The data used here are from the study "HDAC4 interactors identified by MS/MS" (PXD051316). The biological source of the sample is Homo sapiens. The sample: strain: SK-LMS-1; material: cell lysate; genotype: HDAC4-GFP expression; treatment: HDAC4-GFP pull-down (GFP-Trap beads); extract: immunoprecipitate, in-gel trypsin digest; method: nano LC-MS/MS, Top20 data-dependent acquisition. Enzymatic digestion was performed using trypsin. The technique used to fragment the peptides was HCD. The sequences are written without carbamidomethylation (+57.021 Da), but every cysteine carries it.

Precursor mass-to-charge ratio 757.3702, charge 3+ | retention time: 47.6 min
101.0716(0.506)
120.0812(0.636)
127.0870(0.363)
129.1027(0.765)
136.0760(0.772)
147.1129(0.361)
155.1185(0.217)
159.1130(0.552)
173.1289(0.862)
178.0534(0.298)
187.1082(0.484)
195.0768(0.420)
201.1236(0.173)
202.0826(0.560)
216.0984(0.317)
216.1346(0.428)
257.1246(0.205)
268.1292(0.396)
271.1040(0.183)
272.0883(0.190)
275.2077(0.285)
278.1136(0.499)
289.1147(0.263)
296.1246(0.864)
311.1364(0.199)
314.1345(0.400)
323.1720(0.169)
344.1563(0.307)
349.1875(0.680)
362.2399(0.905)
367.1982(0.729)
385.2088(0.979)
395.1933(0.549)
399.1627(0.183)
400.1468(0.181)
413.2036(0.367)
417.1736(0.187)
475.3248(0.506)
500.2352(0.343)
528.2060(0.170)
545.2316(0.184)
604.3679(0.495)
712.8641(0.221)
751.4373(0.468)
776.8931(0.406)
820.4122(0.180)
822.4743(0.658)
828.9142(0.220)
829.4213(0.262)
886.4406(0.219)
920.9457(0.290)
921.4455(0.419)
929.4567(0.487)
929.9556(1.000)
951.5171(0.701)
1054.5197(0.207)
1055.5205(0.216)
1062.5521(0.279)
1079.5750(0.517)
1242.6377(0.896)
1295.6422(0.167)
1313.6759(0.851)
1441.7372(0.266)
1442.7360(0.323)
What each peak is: 147.1129 (y1), 275.2077 (y2), 362.2399 (y3), 475.3248 (y4), 604.3679 (y5), 751.4373 (y6), 822.4743 (y7), 951.5171 (y8), 1079.5750 (y9), 1242.6377 (y10), 1313.6759 (y11), 1441.7372 (y12), 828.9142 (y14^2), 929.4567 (y16^2), 314.1345 (b3), 413.2036 (b4), 500.2352 (b5), 129.1027 (y1-18), 1062.5521 (y9-17), 712.8641 (y12-17^2), 776.8931 (y13-17^2), 920.9457 (y16-17^2), 195.0768 (b2-18), 296.1246 (b3-18), 395.1933 (b4-18), 385.2088 (a4), 159.1130 (int VS-28), 173.1289 (int TV-28), 187.1082 (int VS), 201.1236 (int TV), 202.0826 (int SN), 216.0984 (int SQ), 216.1346 (int SK), 257.1246 (int QQ), 271.1040 (int SNS-18), 289.1147 (int SNS), 344.1563 (int SQQ), 417.1736 (int SNSQ), 101.0716 (imm. Q), 120.0812 (imm. F), 136.0760 (imm. Y), 829.4213 (y14^2 13C), 921.4455 (y16-17^2 13C), 929.9556 (y16^2 13C), 1442.7360 (y12 13C)
Putative IDs:
#1 [Gln->pyro-Glu]-QTTVSNSQQAYQEAFEISKK (firm, 99%)
Calculated mass: 2269.0863 Da | Species: Homo sapiens | Observed mass: 2269.089 Da